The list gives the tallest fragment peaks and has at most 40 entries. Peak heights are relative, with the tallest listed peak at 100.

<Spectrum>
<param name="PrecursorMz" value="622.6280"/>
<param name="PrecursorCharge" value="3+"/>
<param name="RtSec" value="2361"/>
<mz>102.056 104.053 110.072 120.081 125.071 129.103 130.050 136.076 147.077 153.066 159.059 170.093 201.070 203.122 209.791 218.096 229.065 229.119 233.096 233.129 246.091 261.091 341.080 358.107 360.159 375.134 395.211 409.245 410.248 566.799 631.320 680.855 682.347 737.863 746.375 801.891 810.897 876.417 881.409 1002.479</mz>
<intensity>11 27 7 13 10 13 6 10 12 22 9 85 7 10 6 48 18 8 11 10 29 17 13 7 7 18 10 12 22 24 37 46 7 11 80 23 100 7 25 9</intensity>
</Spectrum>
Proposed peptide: NMEMVELTERARQMQ
Confidence in the match: secure
Competing matches: -
Modified residues: none
Molecular formula: C74H128N24O26S3
Calculated mass: 1864.8594 Da
Error: +1.5 ppm
Neutral mass: 1864.862 Da
Order not fixed by the main ion series: L7-E9, R10-M14
Fragment ions:
- 102.056: immonium E
- 104.053: immonium M
- 130.050: y1-NH3
- 147.077: y1
- 218.096: a2
- 229.065: b2-NH3
- 229.119: internal VE
- 246.091: b2
- 261.091: y2-NH3
- 358.107: b3-NH3
- 360.159: internal EMV
- 375.134: b3
- 395.211: y6^2
- 566.799: y9^2
- 631.320: y10^2
- 680.855: y11^2
- 737.863: y12-NH3^2
- 746.375: y12^2
- 801.891: y13-H2O^2
- 810.897: y13^2
- 876.417: y14^2
- 1002.479: y8-NH3

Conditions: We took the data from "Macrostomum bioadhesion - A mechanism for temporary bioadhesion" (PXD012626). The sample comes from Macrostomum lignano. Sample conditions: strain: DV1; material: tail tissue; extract: deglycosylated. The proteins had been digested by Lys-N. The spectra come from Q Exactive, and fragmentation was by HCD.